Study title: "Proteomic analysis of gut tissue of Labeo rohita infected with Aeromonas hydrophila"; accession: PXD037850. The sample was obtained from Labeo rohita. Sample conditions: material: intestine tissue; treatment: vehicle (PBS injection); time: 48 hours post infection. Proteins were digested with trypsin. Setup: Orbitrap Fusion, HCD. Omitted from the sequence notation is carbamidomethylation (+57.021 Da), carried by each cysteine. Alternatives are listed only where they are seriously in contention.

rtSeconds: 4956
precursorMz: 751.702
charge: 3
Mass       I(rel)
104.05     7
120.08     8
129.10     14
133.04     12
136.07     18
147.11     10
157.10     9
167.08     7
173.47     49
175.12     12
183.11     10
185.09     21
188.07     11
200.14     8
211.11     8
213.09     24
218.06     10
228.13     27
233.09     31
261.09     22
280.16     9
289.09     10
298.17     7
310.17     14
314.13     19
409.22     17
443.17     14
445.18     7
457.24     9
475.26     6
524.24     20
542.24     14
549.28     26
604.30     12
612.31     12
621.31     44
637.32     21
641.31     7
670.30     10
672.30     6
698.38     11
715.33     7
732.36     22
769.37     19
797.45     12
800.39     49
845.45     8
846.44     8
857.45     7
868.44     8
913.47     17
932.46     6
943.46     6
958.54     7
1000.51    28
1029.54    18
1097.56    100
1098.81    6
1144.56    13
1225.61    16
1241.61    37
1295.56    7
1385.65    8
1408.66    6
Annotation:
| m/z | ion |
|---|---|
| 175.12 | y1 +R |
| 409.22 | y3 +YA |
| 524.24 | y4 +D |
| 637.32 | y5 +L |
| 800.39 | y6 +Y |
| 913.47 | y7 +I |
| 457.24 | y7(2+) |
| 1000.51 | y8 +S |
| 1097.56 | y9 +P |
| 549.28 | y9(2+) |
| 1225.61 | y11 +GA |
| 1385.65 | y12 +C |
| 228.13 | b2 +LN |
| 670.30 | b6 |
| 769.37 | b7 +V |
| 868.44 | b8 +V |
| 604.30 | y11-H2O(2+) |
| 211.11 | b2-NH3 |
| 200.14 | a2 |
| 157.10 | internal PS-CO |
| 167.08 | internal PS-H2O |
| 185.09 | internal PS |
| 213.09 | internal PD |
| 218.06 | internal CG |
| 280.16 | internal PSI-H2O |
| 289.09 | internal CGA |
| 298.17 | internal PSI |
| 314.13 | internal PDT |
| 443.17 | internal PDTE |
| 542.24 | internal PDTEV |
| 641.31 | internal PDTEVV |
| 133.04 | immonium C(cam) |
| 136.07 | immonium Y |
Leading candidate: LNPDTEVVCGAPSIYLDYAR (99%)
PTMs: only the fixed ones
Calculated mass: 2252.0783 Da
Intensity explained: 58%
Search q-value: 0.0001
From protein: Triosephosphate isomerase (ROHU_019468, A0A498N8T4)
Protein positions: 33-52
Taxon: Labeo rohita
Neutral mass: 2252.084 Da
Order not shown by the fragments: L1-N2, P3-E6, G10-A11, Y18-A19